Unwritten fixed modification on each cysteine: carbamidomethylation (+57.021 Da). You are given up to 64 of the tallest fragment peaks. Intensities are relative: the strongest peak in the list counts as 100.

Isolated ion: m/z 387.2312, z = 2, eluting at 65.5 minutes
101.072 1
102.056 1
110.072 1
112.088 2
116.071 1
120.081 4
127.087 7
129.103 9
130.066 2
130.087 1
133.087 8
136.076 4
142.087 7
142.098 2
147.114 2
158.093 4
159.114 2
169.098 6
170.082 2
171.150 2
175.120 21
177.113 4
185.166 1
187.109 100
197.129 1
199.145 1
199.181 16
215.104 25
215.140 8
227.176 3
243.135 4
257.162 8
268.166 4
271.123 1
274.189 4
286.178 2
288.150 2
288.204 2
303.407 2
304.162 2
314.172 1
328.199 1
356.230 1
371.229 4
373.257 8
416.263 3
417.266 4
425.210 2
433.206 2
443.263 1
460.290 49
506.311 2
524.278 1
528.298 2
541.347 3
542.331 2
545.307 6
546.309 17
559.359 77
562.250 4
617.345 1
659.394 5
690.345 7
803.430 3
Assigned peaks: [(175.120, "y1"), (274.189, "y2"), (373.257, "y3"), (460.290, "y4"), (559.359, "y5"), (215.104, "b2"), (314.172, "b3"), (158.093, "y1-NH3"), (257.162, "y2-NH3"), (356.230, "y3-NH3"), (443.263, "y4-NH3"), (541.347, "y5-H2O"), (542.331, "y5-NH3"), (187.109, "a2"), (286.178, "a3"), (171.150, "internal VV-CO"), (199.145, "internal VV"), (112.088, "immonium R-NH3")]
Candidate sequences: {"DVVSVVR": "high"}
Modifications: none | Precursor neutral mass: 772.448 Da

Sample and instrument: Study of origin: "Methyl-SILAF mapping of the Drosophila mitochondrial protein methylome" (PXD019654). The sample comes from Drosophila melanogaster. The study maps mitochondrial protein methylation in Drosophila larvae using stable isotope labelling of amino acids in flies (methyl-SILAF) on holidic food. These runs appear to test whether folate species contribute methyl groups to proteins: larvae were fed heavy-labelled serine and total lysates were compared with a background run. The protease used was trypsin. Fragmentation | HCD.